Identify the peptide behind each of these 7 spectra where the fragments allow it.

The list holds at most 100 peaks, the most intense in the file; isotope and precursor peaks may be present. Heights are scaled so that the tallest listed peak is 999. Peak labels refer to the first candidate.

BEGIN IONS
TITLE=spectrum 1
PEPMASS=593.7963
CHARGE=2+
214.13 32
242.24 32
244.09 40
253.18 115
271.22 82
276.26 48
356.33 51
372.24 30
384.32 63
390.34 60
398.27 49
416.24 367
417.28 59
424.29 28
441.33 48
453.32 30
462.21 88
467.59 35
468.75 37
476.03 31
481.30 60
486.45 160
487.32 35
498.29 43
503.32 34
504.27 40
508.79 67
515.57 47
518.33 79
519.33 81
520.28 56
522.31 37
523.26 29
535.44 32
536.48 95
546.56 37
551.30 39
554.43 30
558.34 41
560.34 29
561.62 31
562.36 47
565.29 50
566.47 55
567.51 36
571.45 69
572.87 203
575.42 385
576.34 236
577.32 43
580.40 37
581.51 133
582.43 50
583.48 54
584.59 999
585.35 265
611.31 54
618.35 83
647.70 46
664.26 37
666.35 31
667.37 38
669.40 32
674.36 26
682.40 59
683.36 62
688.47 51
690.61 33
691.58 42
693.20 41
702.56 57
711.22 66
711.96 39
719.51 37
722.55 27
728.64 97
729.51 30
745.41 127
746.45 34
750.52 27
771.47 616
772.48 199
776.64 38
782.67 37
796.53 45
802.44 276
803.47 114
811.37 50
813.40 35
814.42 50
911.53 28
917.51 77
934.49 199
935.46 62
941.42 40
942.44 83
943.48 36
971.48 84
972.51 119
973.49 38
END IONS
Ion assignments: no ion series assigned
Putative peptide: unassigned
Precursor neutral mass: 1185.578 Da

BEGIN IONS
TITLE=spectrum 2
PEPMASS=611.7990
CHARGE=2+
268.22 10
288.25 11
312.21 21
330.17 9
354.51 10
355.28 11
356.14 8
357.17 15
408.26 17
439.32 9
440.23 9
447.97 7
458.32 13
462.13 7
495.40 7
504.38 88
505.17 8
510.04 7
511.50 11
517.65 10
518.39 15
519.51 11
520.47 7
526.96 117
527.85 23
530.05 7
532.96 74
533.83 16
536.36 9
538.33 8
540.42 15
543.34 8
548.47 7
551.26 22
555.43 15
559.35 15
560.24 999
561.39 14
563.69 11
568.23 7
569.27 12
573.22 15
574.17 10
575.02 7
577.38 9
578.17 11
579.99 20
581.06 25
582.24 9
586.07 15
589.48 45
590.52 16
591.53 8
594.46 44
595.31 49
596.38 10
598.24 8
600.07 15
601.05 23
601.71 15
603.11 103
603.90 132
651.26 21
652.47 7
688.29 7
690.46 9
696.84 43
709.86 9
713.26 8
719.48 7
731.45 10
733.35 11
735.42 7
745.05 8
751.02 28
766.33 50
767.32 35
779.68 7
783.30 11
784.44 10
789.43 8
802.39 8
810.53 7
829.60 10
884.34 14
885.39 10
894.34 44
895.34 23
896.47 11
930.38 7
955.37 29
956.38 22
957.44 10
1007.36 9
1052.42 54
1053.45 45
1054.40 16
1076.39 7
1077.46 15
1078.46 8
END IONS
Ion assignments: no ion series assigned
Putative peptide: no peptide assigned
Precursor neutral mass: 1221.583 Da

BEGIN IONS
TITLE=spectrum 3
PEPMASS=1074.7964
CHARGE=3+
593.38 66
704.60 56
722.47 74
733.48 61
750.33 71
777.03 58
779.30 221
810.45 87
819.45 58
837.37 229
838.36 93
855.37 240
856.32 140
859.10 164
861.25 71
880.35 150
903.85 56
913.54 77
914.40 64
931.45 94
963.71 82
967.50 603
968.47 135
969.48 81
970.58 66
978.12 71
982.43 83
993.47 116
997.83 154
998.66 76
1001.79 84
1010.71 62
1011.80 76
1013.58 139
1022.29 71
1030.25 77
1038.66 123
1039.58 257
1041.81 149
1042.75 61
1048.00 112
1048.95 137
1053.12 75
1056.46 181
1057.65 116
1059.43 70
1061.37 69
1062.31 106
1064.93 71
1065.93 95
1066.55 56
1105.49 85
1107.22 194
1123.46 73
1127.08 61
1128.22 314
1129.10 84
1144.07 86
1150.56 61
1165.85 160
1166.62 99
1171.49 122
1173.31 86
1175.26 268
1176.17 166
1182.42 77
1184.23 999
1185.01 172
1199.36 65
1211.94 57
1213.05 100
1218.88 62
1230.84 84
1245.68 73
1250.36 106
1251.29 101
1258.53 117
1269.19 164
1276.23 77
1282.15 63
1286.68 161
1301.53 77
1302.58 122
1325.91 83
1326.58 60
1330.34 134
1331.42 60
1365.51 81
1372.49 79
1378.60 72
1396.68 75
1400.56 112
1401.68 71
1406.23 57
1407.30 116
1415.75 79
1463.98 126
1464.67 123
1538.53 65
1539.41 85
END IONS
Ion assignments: no ion series assigned
Putative peptide: unknown
Precursor neutral mass: 3221.367 Da

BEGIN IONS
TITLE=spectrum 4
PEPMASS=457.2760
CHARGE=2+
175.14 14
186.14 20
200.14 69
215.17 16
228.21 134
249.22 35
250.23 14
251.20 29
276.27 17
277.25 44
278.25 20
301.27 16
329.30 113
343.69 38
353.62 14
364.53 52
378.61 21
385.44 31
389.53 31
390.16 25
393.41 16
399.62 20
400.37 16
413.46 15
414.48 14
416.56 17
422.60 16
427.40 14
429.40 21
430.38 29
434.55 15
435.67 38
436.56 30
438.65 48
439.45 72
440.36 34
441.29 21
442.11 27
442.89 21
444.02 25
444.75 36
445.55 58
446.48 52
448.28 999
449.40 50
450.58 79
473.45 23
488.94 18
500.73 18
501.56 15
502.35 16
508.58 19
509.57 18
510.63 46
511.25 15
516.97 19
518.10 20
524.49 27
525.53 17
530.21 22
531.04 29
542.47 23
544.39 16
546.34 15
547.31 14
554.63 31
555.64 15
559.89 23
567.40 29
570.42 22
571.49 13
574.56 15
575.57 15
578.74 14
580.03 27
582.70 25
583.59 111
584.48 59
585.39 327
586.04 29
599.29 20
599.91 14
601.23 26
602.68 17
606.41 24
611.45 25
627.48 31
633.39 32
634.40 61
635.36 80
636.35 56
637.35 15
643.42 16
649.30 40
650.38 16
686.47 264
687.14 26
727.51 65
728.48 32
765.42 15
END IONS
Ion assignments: 200.14 [a2], 228.21 [b2], 329.30 [b3], 448.28 [precursor-H2O++], 567.40 [y5-H2O], 585.39 [y5], 686.47 [y6]
Putative peptide: NLTPVLTR - 0.50; else something else - 0.50
Precursor neutral mass: 912.537 Da

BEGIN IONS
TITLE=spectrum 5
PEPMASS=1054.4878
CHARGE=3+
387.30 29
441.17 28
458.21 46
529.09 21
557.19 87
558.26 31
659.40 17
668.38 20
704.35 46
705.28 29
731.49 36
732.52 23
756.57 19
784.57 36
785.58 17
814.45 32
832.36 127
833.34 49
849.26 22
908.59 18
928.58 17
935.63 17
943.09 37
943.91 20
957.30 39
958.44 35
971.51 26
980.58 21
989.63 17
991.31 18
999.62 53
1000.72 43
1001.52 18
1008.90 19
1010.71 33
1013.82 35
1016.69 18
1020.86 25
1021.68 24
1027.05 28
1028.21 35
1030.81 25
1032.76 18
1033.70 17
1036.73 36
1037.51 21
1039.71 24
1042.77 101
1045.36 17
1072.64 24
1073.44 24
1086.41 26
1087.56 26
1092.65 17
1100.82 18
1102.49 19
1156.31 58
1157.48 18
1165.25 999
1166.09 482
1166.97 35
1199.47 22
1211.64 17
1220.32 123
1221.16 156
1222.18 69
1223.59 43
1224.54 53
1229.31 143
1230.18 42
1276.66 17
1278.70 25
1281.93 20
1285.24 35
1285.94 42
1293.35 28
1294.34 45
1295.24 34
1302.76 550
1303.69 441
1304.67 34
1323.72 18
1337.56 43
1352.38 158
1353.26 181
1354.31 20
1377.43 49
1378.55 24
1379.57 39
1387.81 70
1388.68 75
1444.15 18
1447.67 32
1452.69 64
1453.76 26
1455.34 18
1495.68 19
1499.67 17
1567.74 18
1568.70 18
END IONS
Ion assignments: no ion series assigned
Putative peptide: no reliable match
Precursor neutral mass: 3160.442 Da

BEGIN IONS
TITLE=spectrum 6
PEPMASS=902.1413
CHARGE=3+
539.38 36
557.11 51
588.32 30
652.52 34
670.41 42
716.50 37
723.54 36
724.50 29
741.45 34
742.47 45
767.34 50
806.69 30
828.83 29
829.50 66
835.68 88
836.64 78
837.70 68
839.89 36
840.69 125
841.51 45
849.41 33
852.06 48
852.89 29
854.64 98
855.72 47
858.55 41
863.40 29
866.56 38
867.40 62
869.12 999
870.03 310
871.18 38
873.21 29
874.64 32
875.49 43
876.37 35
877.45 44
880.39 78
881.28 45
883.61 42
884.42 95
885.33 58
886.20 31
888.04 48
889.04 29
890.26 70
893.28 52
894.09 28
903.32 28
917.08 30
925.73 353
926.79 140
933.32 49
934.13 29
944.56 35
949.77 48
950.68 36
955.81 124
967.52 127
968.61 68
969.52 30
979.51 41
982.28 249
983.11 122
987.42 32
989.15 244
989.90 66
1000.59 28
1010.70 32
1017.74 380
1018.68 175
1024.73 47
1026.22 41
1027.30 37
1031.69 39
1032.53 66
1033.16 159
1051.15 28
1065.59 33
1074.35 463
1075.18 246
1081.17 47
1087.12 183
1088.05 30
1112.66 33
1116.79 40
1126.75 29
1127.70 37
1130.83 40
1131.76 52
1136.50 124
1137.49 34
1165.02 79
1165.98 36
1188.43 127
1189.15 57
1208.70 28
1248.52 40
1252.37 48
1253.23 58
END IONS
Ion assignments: no ion series assigned
Putative peptide: not identified
Precursor neutral mass: 2703.402 Da

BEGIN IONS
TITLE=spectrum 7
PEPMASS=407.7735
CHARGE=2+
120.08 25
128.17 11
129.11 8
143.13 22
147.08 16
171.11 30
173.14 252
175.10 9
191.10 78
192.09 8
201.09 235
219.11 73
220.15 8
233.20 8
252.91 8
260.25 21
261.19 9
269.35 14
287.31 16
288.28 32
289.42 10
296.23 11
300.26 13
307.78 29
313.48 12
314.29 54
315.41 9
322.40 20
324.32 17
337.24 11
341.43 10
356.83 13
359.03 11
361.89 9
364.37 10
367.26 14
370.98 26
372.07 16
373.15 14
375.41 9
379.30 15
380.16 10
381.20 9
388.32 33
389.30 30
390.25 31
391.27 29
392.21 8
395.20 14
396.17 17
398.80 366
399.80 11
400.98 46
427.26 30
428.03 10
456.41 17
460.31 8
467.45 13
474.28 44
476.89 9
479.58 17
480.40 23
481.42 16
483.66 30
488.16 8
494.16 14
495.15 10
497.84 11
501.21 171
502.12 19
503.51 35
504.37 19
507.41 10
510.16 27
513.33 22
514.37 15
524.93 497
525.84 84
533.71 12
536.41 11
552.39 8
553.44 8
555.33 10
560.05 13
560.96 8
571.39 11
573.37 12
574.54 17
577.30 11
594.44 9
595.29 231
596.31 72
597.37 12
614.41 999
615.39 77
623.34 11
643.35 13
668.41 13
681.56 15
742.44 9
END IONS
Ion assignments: 173.14 [a2], 201.09 [b2], 260.25 [y2], 307.78 [y5++], 314.29 [b3], 388.32 [y3], 398.80 [precursor-H2O++], 427.26 [b4], 501.21 [y4], 502.12 [y4 M+1], 614.41 [y5], 615.39 [y5 M+1]
Putative peptide: SILLQLK - 0.80; else SLLQILK - 0.05; else something else - 0.15
Precursor neutral mass: 813.532 Da

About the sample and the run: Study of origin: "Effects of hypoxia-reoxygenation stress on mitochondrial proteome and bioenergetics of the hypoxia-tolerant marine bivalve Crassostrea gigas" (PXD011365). The sample was sourced from Magallana gigas. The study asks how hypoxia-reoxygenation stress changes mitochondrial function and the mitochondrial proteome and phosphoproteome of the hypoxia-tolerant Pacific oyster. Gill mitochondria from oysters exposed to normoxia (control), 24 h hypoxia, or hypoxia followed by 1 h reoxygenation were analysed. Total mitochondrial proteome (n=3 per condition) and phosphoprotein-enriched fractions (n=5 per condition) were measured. Digest: trypsin. Fragment masses are of low resolution, good to about 0.5 m/z.